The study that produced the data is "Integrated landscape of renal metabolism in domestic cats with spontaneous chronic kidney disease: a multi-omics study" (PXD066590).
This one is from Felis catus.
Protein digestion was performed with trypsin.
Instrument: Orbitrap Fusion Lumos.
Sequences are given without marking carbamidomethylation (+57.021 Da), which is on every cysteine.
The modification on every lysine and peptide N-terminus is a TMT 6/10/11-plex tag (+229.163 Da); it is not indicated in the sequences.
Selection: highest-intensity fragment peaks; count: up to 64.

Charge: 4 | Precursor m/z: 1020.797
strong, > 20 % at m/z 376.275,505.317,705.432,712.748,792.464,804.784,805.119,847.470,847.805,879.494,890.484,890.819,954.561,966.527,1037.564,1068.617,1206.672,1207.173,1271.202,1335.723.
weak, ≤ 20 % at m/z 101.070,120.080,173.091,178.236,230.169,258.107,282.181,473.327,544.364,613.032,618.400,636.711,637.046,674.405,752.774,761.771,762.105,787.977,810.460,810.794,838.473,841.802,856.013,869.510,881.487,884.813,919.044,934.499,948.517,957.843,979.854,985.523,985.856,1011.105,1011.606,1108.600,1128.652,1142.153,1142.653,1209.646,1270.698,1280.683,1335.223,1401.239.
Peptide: DIKEKLCYVALDFEQEMATAASSSSLEK
Confidence: 0.99
Chemical formula: C168[13C]16H299N37[15N]4O57S2
Calculated mass: 4079.1618 Da
Share of listed intensity explained: 85%
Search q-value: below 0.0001
Measured neutral mass: 4079.159 Da
Residues the ladder does not order: D1-C7
Peak assignments:
101.07  imm. Q
120.08  imm. F
173.09  internal-AT
230.17  tag ion
258.11  internal-EQ
376.28  y1
505.32  y2
613.03  b9+++
618.40  y3
636.71  b10+++
637.05  b10+++ isotope
674.41  b11+++
705.43  y4
712.75  b12+++
761.77  b13+++
787.98  b7++
792.46  y5
804.78  b14+++
805.12  b14+++ isotope
847.47  b15+++
847.81  b15+++ isotope
869.51  b8++
879.49  y6
890.48  b16+++
890.82  b16+++ isotope
919.04  b9++
948.52  y7-H2O
954.56  b10++
957.84  b18+++
966.53  y7
1011.11  b11++
1011.61  b11++ isotope
1037.56  y8
1068.62  b12++
1108.60  y9
1142.15  b13++
1142.65  b13++ isotope
1206.67  b14++
1207.17  b14++ isotope
1209.65  y10
1270.70  b15++
1271.20  b15++ isotope
1280.68  y11
1335.22  b16++
1335.72  b16++ isotope